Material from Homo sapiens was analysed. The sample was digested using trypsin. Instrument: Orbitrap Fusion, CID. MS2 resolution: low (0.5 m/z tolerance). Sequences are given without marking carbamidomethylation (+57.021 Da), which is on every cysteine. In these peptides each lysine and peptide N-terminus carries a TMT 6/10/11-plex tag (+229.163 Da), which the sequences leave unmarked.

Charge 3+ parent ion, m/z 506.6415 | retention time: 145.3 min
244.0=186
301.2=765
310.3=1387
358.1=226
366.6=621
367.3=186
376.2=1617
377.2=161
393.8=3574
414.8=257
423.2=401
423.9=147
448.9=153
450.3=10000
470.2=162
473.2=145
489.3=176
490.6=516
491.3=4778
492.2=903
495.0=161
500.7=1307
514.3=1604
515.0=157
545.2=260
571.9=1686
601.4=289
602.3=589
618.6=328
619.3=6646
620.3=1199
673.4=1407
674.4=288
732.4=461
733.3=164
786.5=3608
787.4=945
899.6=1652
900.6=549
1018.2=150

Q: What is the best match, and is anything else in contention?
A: AMLQLLQDK
Posterior probability: 0.99
Alternatives: n/a

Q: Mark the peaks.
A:
301.2 → b1
310.3 → y3²⁺
366.6 → y4²⁺
376.2 → y1
377.2 → y1 iso1
393.8 → b5²⁺
423.2 → y5²⁺
450.3 → b6²⁺
491.3 → y2
492.2 → y2 iso1
500.7 → parent-H2O³⁺
514.3 → b7²⁺
545.2 → b3
571.9 → b8²⁺
601.4 → y3-H2O
602.3 → y3-NH3
619.3 → y3
620.3 → y3 iso1
673.4 → b4
674.4 → b4 iso1
732.4 → y4
733.3 → y4 iso1
786.5 → b5
787.4 → b5 iso1
899.6 → b6
900.6 → b6 iso1

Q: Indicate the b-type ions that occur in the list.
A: b1, b3, b4, b5, b6, b7 and b8.

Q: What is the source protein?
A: Interferon-induced GTP-binding protein Mx1 (MX1, P20591), residues 615 to 623.